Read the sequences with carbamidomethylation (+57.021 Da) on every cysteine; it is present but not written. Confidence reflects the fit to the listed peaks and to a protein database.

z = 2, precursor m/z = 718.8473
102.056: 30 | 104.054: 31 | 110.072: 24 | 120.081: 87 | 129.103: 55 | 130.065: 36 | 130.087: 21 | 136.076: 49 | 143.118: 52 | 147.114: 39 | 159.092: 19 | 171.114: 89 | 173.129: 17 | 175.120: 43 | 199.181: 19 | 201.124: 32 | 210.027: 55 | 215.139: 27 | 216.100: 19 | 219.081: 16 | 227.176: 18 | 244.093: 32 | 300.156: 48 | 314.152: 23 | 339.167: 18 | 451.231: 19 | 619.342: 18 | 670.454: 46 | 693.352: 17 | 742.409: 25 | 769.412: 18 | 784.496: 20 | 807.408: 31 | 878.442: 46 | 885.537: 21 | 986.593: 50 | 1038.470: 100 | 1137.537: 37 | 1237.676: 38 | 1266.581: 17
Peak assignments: 175.120 [y1]; 451.231 [y3]; 693.352 [y5]; 807.408 [y6]; 878.442 [y7]; 1038.470 [y8]; 1137.537 [y9]; 1266.581 [y10]; 171.114 [b2]; 300.156 [b3]; 143.118 [a2]; 216.100 [internal NE-CO]; 244.093 [internal NE]; 102.056 [E immonium]; 120.081 [F immonium]
Top hit: GLEVCANEIFER, probability 99%
Chemical formula: C61H97N17O21S | Monoisotopic mass: 1435.6766 Da | Precursor error: +2.4 ppm | Explained intensity: 48% | Measured neutral mass: 1435.680 Da | Order not fixed by the main ion series: G1-L2, E8-I9, F10-E11

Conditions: Digest: trypsin. These spectra were measured on Q Exactive.